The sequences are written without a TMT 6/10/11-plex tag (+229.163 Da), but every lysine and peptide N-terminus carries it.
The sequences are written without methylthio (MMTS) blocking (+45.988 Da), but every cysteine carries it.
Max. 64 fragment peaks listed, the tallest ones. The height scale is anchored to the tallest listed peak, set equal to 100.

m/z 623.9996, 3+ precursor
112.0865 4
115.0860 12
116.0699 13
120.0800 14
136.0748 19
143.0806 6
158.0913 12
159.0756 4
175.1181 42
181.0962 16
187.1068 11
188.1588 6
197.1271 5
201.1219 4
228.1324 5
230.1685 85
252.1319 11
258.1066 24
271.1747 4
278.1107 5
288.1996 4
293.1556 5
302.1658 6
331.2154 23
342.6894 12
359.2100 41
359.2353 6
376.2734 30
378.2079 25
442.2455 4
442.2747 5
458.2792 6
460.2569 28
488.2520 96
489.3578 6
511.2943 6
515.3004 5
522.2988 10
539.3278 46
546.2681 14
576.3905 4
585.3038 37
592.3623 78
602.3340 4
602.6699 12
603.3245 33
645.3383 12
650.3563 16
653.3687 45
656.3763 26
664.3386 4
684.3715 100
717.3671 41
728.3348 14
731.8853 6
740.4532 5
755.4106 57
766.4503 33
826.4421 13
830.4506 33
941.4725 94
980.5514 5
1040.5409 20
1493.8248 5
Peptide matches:
1. EEPVAADVINPM(ox)ALR, 99%
PTMs: oxidation on M12
Elemental formula: C78[13C]4H137N20[15N]O26S
Cleavages seen: 13 of 14
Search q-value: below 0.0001
Precursor neutral mass: 1868.977 Da
Identified fragments:
112.0865 4 immonium R-NH3
115.0860 12 internal-AA-CO
116.0699 13 ?
120.0800 14 ?
136.0748 19 ?
143.0806 6 internal-AA
158.0913 12 y1-NH3
159.0756 4 ?
175.1181 42 y1
181.0962 16 ?
187.1068 11 ?
188.1588 6 ?
197.1271 5 internal-PV
201.1219 4 ?
228.1324 5 internal-IN
230.1685 85 intact tag
252.1319 11 ?
258.1066 24 internal-AAD
271.1747 4 y2-NH3
278.1107 5 ?
288.1996 4 y2
293.1556 5 ?
302.1658 6 y5 2+
331.2154 23 a1
342.6894 12 ?
359.2100 41 b1
359.2353 6 y3
376.2734 30 ?
378.2079 25 ?
442.2455 4 ?
442.2747 5 y4-CH4SO
458.2792 6 ?
460.2569 28 a2
488.2520 96 b2
489.3578 6 ?
511.2943 6 ?
515.3004 5 ?
522.2988 10 ?
539.3278 46 y5-CH4SO
546.2681 14 ?
576.3905 4 ?
585.3038 37 b3
592.3623 78 ?
602.3340 4 ?
602.6699 12 p-CH4SO 3+
603.3245 33 y5
645.3383 12 ?
650.3563 16 ?
653.3687 45 y6-CH4SO
656.3763 26 a4
664.3386 4 ?
684.3715 100 b4
717.3671 41 y6
728.3348 14 ?
731.8853 6 ?
740.4532 5 ?
755.4106 57 b5
766.4503 33 y7-CH4SO
826.4421 13 b6
830.4506 33 y7
941.4725 94 b7
980.5514 5 y9-CH4SO
1040.5409 20 b8
1493.8248 5 ?

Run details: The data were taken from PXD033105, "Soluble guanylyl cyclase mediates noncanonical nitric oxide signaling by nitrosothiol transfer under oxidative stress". Species listed for the study: Mus musculus and Rattus norvegicus. Protease: trypsin. Mass spectrometer used: Q Exactive HF.